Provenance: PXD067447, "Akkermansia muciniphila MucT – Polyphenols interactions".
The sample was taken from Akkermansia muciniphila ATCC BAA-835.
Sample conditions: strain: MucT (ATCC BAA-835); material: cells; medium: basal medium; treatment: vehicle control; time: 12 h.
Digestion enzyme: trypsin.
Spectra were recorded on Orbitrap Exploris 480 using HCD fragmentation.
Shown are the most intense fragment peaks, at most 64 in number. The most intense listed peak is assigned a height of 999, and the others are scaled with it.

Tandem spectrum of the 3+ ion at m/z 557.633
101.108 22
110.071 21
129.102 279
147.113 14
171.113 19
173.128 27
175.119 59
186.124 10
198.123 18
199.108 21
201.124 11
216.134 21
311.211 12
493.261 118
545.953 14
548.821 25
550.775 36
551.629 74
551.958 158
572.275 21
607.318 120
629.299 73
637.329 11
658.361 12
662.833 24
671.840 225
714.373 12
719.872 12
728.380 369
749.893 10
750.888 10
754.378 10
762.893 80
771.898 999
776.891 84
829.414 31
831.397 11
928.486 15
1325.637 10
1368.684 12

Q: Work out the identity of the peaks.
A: y1 175.119 | y5 572.275 | y6 629.299 | y8 829.414 | y9(2+) 493.261 | y10(2+) 550.775 | y11(2+) 607.318 | y12(2+) 671.840 | y14(2+) 771.898 | b2 216.134 | y12-17 1325.637 | y12-18(2+) 662.833 | y13-17(2+) 719.872 | y14-18(2+) 762.893 | b2-18 198.123 | b2-17 199.108 | b3-18 311.211 | a1 101.108 | p-18(3+) 551.629 | p-17(3+) 551.958 | int. SI-28 173.128 | int. SI 201.124

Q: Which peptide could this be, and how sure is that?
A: KSIELDRTVGPNGER
ID confidence: 98%
Alternative assignments: nothing close

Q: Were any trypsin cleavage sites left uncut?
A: Total missed: 2 (after K1 and R7).